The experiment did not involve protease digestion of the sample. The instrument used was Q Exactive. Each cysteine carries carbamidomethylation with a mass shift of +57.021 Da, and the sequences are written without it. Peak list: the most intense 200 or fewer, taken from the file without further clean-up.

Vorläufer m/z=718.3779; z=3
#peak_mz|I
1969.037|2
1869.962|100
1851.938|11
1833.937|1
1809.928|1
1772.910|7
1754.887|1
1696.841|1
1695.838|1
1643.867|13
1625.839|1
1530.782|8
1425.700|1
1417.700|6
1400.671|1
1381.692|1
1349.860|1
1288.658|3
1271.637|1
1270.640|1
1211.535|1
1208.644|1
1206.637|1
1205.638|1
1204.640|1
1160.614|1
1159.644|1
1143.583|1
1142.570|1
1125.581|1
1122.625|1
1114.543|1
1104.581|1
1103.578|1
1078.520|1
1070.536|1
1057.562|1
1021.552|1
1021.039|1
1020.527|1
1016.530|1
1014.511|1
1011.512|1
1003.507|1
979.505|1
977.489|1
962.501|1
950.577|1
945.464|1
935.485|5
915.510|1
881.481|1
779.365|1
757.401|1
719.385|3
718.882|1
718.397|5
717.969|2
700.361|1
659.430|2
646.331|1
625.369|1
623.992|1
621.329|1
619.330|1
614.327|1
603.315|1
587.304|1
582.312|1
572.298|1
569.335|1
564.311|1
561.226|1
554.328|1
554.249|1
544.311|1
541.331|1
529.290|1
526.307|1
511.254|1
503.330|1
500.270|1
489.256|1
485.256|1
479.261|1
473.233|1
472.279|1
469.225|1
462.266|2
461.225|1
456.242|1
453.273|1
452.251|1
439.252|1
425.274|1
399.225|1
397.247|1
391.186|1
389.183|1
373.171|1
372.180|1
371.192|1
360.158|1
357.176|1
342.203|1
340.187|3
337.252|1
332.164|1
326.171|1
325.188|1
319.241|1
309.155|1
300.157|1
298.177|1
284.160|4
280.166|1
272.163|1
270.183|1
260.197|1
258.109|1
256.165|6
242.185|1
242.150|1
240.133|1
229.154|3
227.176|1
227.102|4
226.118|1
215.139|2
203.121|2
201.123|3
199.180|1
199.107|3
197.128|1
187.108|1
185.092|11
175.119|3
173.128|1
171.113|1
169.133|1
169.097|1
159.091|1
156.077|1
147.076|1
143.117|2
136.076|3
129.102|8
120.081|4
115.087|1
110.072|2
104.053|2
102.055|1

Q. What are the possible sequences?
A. (+42.01)-AAVPELLEQQEEDRSKLR, confident, 99%

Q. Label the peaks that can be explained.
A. 102.055: imm. E, 143.117: int. AV-CO, 169.133: int. VP-CO, 171.113: int. AV, 175.119: y1, 185.092: b2, 197.128: int. VP, 199.107: int. PE-CO, 199.180: int. LL-CO, 227.102: int. PE, 227.176: int. LL, 242.185: int. KL, 256.165: a3, 258.109: int. EQ, 284.160: b3, 326.171: int. VPE, 340.187: int. PEL, 371.192: int. LEQ, 439.252: int. VPEL, 452.251: y7²⁺, 453.273: int. PELL, 485.256: int. ELLE, 503.330: y4, 582.312: int. PELLE, 623.992: y15³⁺, 659.430: y5, 935.485: y15²⁺, 1103.578: b10-H2O, 1104.581: b10-H2O M+1, 1143.583: y9-NH3, 1270.640: y10-H2O, 1271.637: y10-H2O M+1, 1288.658: y10, 1400.671: y11-NH3, 1417.700: y11, 1530.782: y12, 1643.867: y13, 1754.887: y14-H2O, 1772.910: y14, 1851.938: y15-H2O, 1869.962: y15, 1969.037: y16